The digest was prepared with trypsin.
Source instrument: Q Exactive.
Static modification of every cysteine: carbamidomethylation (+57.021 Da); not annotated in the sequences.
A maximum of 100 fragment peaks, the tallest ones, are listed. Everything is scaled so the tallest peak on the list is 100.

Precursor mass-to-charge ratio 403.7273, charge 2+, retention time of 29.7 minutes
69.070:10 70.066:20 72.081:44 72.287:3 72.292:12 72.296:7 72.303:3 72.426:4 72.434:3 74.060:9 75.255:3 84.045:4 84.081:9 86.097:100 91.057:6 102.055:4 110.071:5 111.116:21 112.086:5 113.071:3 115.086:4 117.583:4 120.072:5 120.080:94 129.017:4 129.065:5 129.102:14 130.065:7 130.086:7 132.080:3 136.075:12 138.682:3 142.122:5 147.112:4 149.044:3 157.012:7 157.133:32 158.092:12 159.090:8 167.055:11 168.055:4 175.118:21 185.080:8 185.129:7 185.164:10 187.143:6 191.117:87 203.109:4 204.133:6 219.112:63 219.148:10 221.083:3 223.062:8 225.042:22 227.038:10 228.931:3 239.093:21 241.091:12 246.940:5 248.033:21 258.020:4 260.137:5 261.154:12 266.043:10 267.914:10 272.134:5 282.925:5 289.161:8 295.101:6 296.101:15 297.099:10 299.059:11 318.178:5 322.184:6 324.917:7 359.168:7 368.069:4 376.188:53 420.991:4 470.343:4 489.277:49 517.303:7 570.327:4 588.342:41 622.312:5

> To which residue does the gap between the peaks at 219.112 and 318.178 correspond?
A residue mass of 99.068, that of valine (V), matches the observed gap of 99.066.

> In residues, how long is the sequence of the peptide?
8 amino acid residues.

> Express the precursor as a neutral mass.
805.440 Da, calculated as (m/z − 1.00728) × 2.

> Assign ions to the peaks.
175.118,y1
289.161,y3
376.188,y4
489.277,y5
588.342,y6
219.112,b2
318.178,b3
158.092,y1-NH3
272.134,y3-NH3
359.168,y4-NH3
570.327,y6-H2O
191.117,a2
72.081,Imm-V
86.097,Imm-L/I
112.086,Imm-R-NH3
120.080,Imm-F

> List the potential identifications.
AFVLSGGR
Match confidence: near certain

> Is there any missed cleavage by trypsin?
Count: 0.